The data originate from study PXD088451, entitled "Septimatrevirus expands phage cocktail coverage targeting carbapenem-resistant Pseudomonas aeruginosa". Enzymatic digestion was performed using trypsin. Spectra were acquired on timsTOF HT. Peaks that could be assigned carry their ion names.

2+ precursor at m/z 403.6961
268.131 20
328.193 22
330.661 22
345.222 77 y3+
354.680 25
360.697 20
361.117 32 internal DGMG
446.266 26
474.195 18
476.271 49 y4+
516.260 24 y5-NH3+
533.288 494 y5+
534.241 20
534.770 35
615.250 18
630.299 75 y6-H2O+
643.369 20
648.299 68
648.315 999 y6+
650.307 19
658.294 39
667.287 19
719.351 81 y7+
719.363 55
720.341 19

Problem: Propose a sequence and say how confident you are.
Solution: SADGMGIR
Posterior probability: 99%